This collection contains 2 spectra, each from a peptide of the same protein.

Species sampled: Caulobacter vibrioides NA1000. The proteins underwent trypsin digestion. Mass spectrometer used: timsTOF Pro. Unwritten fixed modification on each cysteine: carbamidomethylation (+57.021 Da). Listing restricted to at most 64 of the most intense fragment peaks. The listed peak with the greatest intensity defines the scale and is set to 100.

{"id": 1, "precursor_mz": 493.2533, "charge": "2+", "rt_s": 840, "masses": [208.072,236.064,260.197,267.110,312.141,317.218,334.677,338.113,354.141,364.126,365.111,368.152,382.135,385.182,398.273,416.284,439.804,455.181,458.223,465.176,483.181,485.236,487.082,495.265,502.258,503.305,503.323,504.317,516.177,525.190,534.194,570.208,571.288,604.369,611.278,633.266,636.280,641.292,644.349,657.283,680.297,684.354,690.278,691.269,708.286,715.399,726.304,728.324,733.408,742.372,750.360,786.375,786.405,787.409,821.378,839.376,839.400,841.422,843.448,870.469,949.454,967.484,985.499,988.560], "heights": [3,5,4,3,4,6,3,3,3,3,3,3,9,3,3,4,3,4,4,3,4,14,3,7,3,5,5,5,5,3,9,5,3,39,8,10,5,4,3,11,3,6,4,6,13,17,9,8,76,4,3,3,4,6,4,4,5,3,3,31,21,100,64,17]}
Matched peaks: 260.197 -> y2 +LK, 317.218 -> y3 +G, 416.284 -> y4 +V, 503.323 -> y5 +S, 604.369 -> y6 +T, 733.408 -> y7 +E, 870.469 -> y8 +H, 382.135 -> b3 +N[Deamidated]HE, 483.181 -> b4 +T, 570.208 -> b5 +S, 726.304 -> b7 +VG, 839.400 -> b8 +L, 398.273 -> y4-H2O, 715.399 -> y7-H2O, 236.064 -> b2-NH3, 364.126 -> b3-H2O, 365.111 -> b3-NH3, 465.176 -> b4-H2O, 708.286 -> b7-H2O, 821.378 -> b8-H2O, 354.141 -> a3, 985.499 -> prec
Potential peptides: {"N[Deamidated]HETSVGLK": "99%"}

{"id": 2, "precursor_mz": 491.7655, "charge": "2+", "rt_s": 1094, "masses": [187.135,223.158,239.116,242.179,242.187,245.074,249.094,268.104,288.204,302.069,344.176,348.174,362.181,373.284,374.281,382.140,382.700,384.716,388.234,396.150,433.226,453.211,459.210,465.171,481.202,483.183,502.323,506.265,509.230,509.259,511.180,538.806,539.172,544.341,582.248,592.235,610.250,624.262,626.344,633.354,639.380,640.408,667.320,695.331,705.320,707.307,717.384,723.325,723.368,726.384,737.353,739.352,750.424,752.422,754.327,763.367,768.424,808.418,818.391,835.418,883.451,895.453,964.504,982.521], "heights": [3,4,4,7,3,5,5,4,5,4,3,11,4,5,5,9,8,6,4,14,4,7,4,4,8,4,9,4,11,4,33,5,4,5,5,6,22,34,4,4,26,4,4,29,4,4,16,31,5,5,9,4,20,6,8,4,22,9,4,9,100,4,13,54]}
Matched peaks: 373.284 -> y3 +LIK, 502.323 -> y4 +Q[Deamidated], 639.380 -> y5 +H, 768.424 -> y6 +E, 384.716 -> y6²⁺, 883.451 -> y7 +D, 481.202 -> b4, 610.250 -> b5 +Q[Deamidated], 723.325 -> b6 +L, 242.187 -> y2-H2O, 750.424 -> y6-H2O, 433.226 -> y7-H2O²⁺, 592.235 -> b5-H2O, 705.320 -> b6-H2O, 818.391 -> b7-H2O, 453.211 -> a4, 582.248 -> a5, 695.331 -> a6, 982.521 -> prec, 396.150 -> internal-EHQ[Deamidated], 511.180 -> internal-DEHQ[Deamidated]
Potential peptides: {"VDEHQ[Deamidated]LIK": "99%"}

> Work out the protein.
Large ribosomal subunit protein bL25 (rplY, B8GZU9).

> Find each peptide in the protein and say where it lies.
VDEHQLIK (96-103), NHETSVGLK (112-120).

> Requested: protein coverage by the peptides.
Coverage by residue: 17 of 197 (9%).